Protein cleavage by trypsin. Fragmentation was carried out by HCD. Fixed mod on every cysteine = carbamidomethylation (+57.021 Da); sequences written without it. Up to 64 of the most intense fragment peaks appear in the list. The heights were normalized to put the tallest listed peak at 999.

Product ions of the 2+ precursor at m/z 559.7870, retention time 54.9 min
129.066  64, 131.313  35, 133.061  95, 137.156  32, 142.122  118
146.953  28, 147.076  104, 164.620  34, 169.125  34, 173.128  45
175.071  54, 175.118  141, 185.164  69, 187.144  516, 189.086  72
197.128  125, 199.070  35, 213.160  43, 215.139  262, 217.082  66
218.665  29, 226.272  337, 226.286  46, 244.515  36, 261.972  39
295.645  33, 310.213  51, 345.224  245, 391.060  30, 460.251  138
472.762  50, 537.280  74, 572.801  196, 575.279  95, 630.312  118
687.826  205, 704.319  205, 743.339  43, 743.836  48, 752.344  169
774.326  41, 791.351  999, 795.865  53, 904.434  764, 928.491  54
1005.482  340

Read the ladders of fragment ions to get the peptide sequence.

Precursor record: m/z 559.7870 | charge 2+ | neutral mass 1117.559 Da.

y series, reading in from the C-terminus, initial value water plus a proton (19.018):
y1 175.118: +156.100 = R
y3 345.224: +170.106 = perhaps A + V, or G + L/I (order unknown)
y4 460.251: +115.027 = D
y5 575.279: +115.028 = D
y6 704.319: +129.040 = E
y7 791.351: +87.032 = S
y8 904.434: +113.083 = L/I
y9 1005.482: +101.048 = T
Remainder from the last y ion to MH+: 113.08 = L/I

Partial sequence: LTLSEDD<170.106>R. Any L could be I.

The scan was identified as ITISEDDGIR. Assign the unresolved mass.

- GI: calculated 170.106, observed 170.106
Whole peptide: calculated 1117.562 Da, measured 1117.559.

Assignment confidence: 99%
Ions assigned: 791.351 = y7+; 904.434 = y8+; 187.144 = a2+; 1005.482 = y9+; 215.139 = b2+; 345.224 = y3+; 704.319 = y6+; 175.118 = y1+; 460.251 = y4+; 197.128 = b2-H2O+; 575.279 = y5+; 189.086 = SE-CO internal; 217.082 = SE internal; 310.213 = b3-H2O+; 774.326 = y7-NH3+; 199.070 = SE-H2O internal